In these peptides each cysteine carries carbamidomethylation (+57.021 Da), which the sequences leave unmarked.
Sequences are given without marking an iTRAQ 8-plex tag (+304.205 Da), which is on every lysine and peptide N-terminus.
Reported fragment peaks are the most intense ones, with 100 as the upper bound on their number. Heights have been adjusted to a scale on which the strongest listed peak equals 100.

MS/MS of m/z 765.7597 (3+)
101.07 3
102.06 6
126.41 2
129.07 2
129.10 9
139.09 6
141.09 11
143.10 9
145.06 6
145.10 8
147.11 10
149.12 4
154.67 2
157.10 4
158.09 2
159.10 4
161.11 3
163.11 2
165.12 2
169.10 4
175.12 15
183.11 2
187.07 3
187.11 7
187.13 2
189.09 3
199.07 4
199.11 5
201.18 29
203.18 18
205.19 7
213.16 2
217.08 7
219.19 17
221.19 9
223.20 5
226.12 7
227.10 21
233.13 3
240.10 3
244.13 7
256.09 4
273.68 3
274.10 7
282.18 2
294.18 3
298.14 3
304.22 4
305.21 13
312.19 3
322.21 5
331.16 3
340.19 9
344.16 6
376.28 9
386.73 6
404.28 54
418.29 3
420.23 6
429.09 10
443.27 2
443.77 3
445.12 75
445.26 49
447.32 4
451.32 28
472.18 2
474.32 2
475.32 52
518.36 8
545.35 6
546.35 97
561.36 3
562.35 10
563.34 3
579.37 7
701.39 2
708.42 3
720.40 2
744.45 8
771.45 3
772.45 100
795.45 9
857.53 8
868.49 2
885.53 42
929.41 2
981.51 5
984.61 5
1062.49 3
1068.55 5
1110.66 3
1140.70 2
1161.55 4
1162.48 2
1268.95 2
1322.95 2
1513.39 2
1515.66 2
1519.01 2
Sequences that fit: {"VAAPEIVSGVSGESEQK": "99%"}
Elemental formula: C85[13C]14H167N25[15N]2O34
Theoretical neutral mass: 2294.2579 Da
Explained intensity: 59%
Neutral mass: 2294.257 Da
Residues the ladder does not order: P4-E5, V7-V10, G12-E13
Fragment matches: 451.32 [y1], 579.37 [y2], 708.42 [y3], 795.45 [y4], 981.51 [y6], 1068.55 [y7], 404.28 [b1], 475.32 [b2], 546.35 [b3], 772.45 [b5], 885.53 [b6], 561.36 [y2-H2O], 562.35 [y2-NH3], 376.28 [a1], 447.32 [a2], 518.36 [a3], 744.45 [a5], 857.53 [a6], 129.10 [int(GV-CO)], 145.06 [int(SG)], 157.10 [int(GV)], 169.10 [int(AP)], 187.07 [int(GE)], 187.11 [int(VS)], 189.09 [int(ES-CO)], 199.07 [int(ES-H2O)], 199.11 [int(PE-CO)], 213.16 [int(IV)], 217.08 [int(ES)], 226.12 [int(VSG-H2O)], 227.10 [int(PE)], 244.13 [int(VSG)], 256.09 [int(SGE-H2O)], 274.10 [int(SGE)], 298.14 [int(APE)], 331.16 [int(SGVS)], 340.19 [int(PEI)], 101.07 [Imm-Q], 102.06 [Imm-E], 305.21 [intact tag], 563.34 [y2-NH3 isotope]

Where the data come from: Source organism: Rattus rattus. Conditions of this sample: material: INS-1E insulinoma cells; strain: INS-1E. The peptides result from digestion with trypsin. Spectra were recorded on LTQ Orbitrap Velos using HCD fragmentation.